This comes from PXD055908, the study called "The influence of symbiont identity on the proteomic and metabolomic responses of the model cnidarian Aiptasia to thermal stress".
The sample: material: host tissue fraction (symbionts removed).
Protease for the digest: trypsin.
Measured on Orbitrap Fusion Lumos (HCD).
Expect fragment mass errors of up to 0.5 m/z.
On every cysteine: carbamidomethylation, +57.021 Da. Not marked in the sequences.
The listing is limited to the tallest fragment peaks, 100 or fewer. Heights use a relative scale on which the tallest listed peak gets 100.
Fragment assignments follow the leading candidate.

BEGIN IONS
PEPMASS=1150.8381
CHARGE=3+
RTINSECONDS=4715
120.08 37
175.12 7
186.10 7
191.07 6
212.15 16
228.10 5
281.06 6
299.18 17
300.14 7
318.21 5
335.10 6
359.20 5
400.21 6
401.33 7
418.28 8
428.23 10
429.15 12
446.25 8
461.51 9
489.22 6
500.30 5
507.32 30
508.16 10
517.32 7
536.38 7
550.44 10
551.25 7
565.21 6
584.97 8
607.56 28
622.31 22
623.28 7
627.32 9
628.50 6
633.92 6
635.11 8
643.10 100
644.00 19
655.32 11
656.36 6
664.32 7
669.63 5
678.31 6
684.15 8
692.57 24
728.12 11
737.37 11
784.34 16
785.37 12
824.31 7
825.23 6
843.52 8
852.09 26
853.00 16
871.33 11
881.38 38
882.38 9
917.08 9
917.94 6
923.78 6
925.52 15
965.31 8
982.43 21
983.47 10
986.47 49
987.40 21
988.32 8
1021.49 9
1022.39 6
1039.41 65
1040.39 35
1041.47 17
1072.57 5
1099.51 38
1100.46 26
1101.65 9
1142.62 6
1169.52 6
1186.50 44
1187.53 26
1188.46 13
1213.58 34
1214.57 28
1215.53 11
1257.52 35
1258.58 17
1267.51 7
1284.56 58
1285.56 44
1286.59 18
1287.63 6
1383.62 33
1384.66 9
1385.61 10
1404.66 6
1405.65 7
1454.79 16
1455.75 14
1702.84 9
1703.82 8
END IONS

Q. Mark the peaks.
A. y1 175.12 | y2 335.10 | y4 507.32 | y5 622.31 | y6 737.37 | y7 824.31 | y8 881.38 | y9 982.43 | y10 1039.41 | y11 1186.50 | y12 1257.52 | y13 1404.66 | y16 1702.84 | y16^2 852.09 | y17^2 925.52 | b6 655.32 | b7 784.34 | b8 871.33 | b9 986.47 | b10 1099.51 | b10^2 550.44 | b11 1213.58 | b11^2 607.56 | b12 1284.56 | b12^2 643.10 | b13 1383.62 | b13^2 692.57 | b14 1454.79 | b14^2 728.12 | y2-NH3 318.21 | y3-H2O 418.28 | y4-H2O 489.22 | y9-NH3 965.31 | y10-H2O 1021.49 | y11-NH3 1169.52 | b5-H2O 500.30 | b12-NH3 1267.51 | a6 627.32 | immonium F 120.08 | y4+i 508.16 | y5+i 623.28 | b6+i 656.36 | y8+i 882.38 | y9+i 983.47 | b9+i 987.40 | y10+i 1040.39 | b10+i 1100.46 | y11+i 1187.53 | b11+i 1214.57 | y12+i 1258.58 | b12+i 1285.56 | b13+i 1384.66 | b14+i 1455.75 | y16+i 1703.82

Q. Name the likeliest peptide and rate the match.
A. [Gln->pyro-Glu]-QTFTGHESDINAVAFFPNSFAFGTGSDDATCR, very high, 99%

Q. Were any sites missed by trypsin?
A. No, none.